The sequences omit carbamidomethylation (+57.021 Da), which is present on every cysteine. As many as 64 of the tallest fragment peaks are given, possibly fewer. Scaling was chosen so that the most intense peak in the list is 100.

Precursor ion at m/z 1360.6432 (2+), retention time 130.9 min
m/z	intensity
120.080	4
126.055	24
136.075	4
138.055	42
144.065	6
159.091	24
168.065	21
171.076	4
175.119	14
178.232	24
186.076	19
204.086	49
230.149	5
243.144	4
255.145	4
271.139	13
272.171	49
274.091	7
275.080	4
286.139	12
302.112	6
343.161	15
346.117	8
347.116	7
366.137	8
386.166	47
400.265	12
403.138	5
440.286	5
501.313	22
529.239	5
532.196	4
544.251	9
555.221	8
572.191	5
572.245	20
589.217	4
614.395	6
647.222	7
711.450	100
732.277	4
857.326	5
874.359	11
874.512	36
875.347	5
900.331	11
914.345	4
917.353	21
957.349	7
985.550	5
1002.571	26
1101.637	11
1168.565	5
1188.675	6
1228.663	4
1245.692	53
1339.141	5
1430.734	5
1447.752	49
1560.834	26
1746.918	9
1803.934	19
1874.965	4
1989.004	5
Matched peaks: imm(Y) 136.075; imm(W) 159.091; y1 175.119; TK internal 230.149; a3 243.144; y2-NH3 255.145; b3 271.139; y2 272.171; CN internal 275.080; GLD internal 286.139; DW internal 302.112; CNA internal 346.117; WC internal 347.116; b4 386.166; y3 400.265; CNAG internal 403.138; PITK internal 440.286; y4 501.313; WCNA internal 532.196; a5 544.251; b5 572.245; y5 614.395; y6 711.450; b6 732.277; y7 874.512; b8-NH3 900.331; b8 917.353; b9-NH3 957.349; y8-NH3 985.550; y8 1002.571; y9 1101.637; y10 1188.675; y11-NH3 1228.663; y11 1245.692; y13-NH3 1430.734; y13 1447.752; y14 1560.834; y15 1746.918; y16 1803.934; y17 1874.965; y18 1989.004
Hits:
#1 [Carbamyl]-GGLDWCNAGWLSDGSVQYPITKPR: 0.80
Observed mass: 2719.272 Da

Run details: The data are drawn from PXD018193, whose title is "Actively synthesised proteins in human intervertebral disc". Species of origin: Homo sapiens. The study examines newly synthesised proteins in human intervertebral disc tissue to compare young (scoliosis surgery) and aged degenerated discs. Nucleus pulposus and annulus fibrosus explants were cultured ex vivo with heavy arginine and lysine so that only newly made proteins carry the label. Sample details: material: annulus fibrosus; treatment: ex vivo explant culture with heavy arginine and lysine in hypoxia (1% oxygen); time: 7 days; medium: arginine- and lysine-free alpha-MEM with 10% dialysed FBS, Arg6 and Lys4. Enzymatic digestion was performed using trypsin. Acquired on Orbitrap Fusion Lumos with HCD.